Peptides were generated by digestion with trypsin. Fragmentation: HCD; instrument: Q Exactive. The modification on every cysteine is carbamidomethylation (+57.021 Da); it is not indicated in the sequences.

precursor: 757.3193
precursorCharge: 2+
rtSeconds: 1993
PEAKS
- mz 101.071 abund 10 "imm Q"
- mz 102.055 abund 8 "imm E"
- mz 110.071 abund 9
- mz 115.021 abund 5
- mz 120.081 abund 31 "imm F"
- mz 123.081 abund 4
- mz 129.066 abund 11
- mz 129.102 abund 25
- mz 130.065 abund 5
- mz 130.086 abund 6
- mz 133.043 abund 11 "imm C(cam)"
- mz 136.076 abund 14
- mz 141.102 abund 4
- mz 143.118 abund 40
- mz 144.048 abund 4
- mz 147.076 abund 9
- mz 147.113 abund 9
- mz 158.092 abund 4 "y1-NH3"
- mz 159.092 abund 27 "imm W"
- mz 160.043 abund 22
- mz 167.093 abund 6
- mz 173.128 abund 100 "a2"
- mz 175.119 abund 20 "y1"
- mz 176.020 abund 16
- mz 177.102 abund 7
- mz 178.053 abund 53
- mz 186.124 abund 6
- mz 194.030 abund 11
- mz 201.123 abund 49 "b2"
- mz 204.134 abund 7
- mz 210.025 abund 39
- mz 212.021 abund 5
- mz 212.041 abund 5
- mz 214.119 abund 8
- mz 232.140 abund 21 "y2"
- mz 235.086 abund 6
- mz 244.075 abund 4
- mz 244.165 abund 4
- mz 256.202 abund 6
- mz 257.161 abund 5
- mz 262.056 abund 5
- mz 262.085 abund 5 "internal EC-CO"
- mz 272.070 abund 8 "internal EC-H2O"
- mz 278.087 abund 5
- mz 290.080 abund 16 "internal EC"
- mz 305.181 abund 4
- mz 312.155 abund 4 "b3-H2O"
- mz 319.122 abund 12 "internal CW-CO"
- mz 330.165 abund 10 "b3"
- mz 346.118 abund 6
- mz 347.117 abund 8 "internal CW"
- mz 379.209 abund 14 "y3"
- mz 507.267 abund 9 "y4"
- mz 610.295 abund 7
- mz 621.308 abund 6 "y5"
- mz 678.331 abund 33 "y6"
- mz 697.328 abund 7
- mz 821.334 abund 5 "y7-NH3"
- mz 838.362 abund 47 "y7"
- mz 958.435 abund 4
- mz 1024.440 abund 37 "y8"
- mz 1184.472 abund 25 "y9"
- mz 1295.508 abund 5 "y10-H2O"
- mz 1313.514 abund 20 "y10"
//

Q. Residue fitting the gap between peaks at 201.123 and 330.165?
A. The separation is 129.042, consistent with glutamate (E) at residue mass 129.043.

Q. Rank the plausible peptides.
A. SIECWCGNQFGR
Match probability: 0.99

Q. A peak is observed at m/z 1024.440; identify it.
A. At m/z 1024.440 the ion is y8, which denotes the last 8 residues (WCGNQFGR), charge 1+.